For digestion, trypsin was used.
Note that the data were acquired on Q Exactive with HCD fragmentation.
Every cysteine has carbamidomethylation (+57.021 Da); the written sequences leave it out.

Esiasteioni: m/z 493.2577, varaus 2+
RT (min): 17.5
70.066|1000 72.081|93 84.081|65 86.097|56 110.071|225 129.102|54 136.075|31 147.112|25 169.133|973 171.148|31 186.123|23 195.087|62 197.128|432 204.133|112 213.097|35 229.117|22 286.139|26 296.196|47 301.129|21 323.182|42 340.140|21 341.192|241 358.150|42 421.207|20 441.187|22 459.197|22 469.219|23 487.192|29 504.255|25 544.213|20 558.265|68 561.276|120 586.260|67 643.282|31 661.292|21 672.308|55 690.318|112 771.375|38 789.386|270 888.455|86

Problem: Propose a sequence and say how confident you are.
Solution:
1. PVVEGYHGK	99%

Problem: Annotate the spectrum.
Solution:
imm(P)	70.07
imm(V)	72.08
imm(K-NH3)	84.08
imm(H)	110.07
y1-H2O	129.10
imm(Y)	136.08
y1	147.11
a2	169.13
y2-H2O	186.12
HG internal	195.09
b2	197.13
y2	204.13
VE internal	229.12
VEG internal	286.14
b3	296.20
YH internal	301.13
y3-H2O	323.18
y3	341.19
GYH internal	358.15
EGYH internal	487.19
y4	504.26
y5	561.28
y6-H2O	672.31
y6	690.32
y7-H2O	771.38
y7	789.39
y8	888.46

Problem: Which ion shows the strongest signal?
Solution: Assignment for m/z 70.066: imm(P), i.e. the immonium ion of proline.

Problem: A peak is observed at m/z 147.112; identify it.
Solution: The peak at m/z 147.112 belongs to y1, i.e. the last residue (K), charge 1+.